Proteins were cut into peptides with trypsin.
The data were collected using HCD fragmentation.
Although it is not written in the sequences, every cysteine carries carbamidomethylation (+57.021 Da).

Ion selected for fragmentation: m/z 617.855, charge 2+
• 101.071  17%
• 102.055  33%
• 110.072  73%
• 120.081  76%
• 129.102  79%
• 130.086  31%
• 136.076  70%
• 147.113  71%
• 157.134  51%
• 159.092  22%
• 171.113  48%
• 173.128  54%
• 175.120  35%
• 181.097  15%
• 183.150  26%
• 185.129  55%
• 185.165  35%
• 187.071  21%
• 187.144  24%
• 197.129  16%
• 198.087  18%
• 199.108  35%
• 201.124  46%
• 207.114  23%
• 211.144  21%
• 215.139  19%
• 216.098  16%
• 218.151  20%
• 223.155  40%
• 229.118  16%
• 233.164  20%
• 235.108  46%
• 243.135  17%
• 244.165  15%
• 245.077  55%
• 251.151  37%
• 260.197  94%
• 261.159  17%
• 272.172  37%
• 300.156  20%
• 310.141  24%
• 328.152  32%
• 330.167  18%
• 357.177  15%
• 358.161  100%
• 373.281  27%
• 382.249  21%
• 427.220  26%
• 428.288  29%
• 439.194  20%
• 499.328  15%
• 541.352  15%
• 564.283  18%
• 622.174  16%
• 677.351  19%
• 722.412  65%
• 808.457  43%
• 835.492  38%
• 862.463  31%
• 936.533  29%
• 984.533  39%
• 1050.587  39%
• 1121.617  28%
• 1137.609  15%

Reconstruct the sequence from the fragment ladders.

Given a precursor m/z of 617.855 and a charge of 2+, the neutral mass equals 1233.695 Da.

y series (read from the C-terminus; start 19.018, water plus a proton):
y1 147.113: +128.095 = K
y2 260.197: +113.084 = L/I
y ion 722.412: +462.215 = an unread stretch
y ion 835.492: +113.080 = L/I
y ion 936.533: +101.041 = T
y ion 1050.587: +114.054 = N
y ion 1121.617: +71.030 = A
The last y ion falls 113.09 short of MH+, which corresponds to L/I

So far the sequence reads LANTL(462.215 Da)LK, with masses in place of the unread parts. Any L could be I.

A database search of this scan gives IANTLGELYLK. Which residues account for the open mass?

Gap 462.215 -> GELY (462.211)
Whole peptide: calculated 1233.697 Da, measured 1233.695.

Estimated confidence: 98%
Annotated peaks: 260.197 [y2]; 129.102 [y1-H2O]; 147.113 [y1]; 136.076 [imm. Y]; 722.412 [y6]; 185.129 [b2]; 157.134 [a2]; 1050.587 [y9]; 835.492 [y7]; 102.055 [imm. E]; 130.086 [y1-NH3]; 936.533 [y8]; 1121.617 [y10]; 300.156 [internal LGE]